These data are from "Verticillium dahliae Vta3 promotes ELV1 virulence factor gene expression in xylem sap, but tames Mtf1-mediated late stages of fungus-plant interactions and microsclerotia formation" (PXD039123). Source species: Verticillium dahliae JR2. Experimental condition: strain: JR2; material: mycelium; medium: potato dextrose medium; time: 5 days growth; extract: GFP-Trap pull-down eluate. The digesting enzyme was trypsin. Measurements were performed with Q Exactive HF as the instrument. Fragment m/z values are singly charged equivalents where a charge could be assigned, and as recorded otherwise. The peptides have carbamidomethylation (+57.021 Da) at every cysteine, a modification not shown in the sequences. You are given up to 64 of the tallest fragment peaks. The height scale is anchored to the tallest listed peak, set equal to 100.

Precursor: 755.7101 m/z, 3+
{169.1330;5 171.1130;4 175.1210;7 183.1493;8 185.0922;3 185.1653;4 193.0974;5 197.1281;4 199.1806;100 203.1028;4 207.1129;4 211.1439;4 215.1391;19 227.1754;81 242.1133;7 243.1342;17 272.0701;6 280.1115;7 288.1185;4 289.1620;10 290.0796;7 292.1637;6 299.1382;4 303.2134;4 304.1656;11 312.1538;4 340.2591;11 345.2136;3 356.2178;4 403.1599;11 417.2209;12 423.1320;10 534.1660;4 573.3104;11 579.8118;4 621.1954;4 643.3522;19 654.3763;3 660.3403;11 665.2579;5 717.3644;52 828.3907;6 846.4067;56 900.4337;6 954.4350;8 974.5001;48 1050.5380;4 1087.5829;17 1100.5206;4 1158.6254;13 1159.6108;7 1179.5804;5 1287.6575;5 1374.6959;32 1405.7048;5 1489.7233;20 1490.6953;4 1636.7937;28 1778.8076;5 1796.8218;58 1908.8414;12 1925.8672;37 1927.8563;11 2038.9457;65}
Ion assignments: y1+ at 175.1210, a2+ at 199.1806, int LE-CO at 215.1391, b2+ at 227.1754, int LE at 243.1342, int EC-H2O at 272.0701, int SEA at 288.1185, y3+ at 289.1620, int EC at 290.0796, b3+ at 340.2591, int LLE at 356.2178, y4+ at 417.2209, int CFD at 423.1320, y6+ at 573.3104, y12++ at 579.8118, y7+ at 660.3403, y8+ at 717.3644, y9-H2O+ at 828.3907, y9+ at 846.4067, y18-H2O++ at 954.4350, y10+ at 974.5001, y11+ at 1087.5829, y12+ at 1158.6254, y13+ at 1287.6575, y14+ at 1374.6959, y15+ at 1489.7233, y16+ at 1636.7937, y17-H2O+ at 1778.8076, y17+ at 1796.8218, y18-NH3+ at 1908.8414, y18+ at 1925.8672, y19+ at 2038.9457
Best hit: LLLECFDSEALKEGSGVQGGR
Probability: 0.99
Modifications: only the fixed ones
Monoisotopic mass: 2264.1107 Da
Bonds covered: 17 of 20
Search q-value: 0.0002
Protein match: 7alpha-cephem-methoxylase P8 chain (BJF96_g292, A0A2J8F8M8)
Organism: Verticillium dahliae
Precursor neutral mass: 2264.108 Da
Order taken from the database: G16-V17